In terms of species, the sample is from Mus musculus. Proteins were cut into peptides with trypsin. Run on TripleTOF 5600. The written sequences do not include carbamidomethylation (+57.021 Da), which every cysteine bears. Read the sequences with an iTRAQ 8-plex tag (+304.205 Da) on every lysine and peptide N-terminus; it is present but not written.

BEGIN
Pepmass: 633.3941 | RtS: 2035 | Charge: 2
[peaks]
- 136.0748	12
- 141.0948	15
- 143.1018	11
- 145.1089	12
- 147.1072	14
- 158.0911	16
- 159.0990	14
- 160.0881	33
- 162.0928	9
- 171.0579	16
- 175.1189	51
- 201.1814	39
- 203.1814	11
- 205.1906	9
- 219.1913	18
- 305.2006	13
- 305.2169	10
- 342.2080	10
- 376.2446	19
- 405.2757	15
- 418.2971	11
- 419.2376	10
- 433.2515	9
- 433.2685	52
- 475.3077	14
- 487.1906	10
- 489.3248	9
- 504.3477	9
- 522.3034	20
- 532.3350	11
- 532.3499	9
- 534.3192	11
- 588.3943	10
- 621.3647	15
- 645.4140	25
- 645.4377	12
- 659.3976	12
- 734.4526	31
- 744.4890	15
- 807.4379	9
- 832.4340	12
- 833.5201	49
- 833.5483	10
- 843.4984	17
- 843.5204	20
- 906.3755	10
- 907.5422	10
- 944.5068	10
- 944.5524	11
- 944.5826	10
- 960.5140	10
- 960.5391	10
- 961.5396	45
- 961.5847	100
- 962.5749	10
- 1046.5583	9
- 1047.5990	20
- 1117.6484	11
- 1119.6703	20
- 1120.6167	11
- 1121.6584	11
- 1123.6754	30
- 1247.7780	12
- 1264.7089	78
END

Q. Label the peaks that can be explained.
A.
175.1189: y1
522.3034: y4
621.3647: y5
734.4526: y6
833.5201: y7
433.2685: b1
532.3350: b2
645.4140: b3
744.4890: b4
907.5422: b5
158.0911: y1-NH3
342.2080: y3-NH3
405.2757: a1
504.3477: a2
136.0748: immonium Y

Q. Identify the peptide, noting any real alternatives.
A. QVLVYLAR, 0.99